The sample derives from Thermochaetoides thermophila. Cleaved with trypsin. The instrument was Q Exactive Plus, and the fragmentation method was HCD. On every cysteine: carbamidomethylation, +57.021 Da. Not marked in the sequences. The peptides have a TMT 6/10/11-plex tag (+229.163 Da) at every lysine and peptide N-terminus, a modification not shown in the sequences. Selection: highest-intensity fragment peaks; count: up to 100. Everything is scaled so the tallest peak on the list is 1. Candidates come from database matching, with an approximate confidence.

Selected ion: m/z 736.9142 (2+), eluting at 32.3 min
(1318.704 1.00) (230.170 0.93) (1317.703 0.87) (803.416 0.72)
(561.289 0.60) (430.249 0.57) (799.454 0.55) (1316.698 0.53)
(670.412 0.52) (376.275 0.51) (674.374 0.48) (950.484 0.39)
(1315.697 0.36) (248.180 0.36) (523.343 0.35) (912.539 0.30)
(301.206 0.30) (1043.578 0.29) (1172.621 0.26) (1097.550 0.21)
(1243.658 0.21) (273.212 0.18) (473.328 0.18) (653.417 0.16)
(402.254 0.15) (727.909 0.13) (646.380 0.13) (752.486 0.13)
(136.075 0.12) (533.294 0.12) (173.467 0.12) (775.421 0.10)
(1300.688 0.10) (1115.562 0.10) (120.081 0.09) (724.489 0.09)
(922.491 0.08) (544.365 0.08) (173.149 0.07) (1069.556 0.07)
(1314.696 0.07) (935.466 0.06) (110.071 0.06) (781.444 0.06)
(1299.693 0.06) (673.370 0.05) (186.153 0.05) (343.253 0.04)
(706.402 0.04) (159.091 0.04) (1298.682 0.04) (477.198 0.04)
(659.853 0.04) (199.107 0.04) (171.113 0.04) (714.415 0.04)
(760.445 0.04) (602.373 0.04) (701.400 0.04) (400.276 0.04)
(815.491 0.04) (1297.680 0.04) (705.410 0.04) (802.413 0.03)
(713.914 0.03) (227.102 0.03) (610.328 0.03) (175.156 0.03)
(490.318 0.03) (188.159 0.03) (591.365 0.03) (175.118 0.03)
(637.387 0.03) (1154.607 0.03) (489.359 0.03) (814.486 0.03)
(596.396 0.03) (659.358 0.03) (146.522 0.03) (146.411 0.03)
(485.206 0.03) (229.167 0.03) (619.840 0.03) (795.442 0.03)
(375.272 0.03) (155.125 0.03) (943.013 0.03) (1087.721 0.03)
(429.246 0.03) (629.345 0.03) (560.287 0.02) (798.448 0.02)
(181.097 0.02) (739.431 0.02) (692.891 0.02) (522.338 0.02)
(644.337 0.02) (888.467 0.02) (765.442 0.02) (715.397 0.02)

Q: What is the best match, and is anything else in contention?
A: AEMIEFFK
Confidence in the match: 0.99

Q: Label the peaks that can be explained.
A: 376.275 [y1], 523.343 [y2], 670.412 [y3], 799.454 [y4], 912.539 [y5], 1043.578 [y6], 1172.621 [y7], 301.206 [b1], 430.249 [b2], 561.289 [b3], 674.374 [b4], 803.416 [b5], 950.484 [b6], 1097.550 [b7], 781.444 [y4-H2O], 1154.607 [y7-H2O], 273.212 [a1], 402.254 [a2], 533.294 [a3], 646.380 [a4], 775.421 [a5], 922.491 [a6], 1069.556 [a7], 727.909 [prec-H2O++], 120.081 [Imm-F], 230.170 [cleaved tag]

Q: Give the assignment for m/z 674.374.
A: m/z 674.374 is assigned as b4, that is, the first 4 residues (AEMI), charge 1+.

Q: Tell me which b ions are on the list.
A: b1, b2, b3, b4, b5, b6 and b7.

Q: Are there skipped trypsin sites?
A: Missed cleavages: none.

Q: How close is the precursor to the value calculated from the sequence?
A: The theoretical m/z is 736.9148, which gives an error of -0.8 ppm.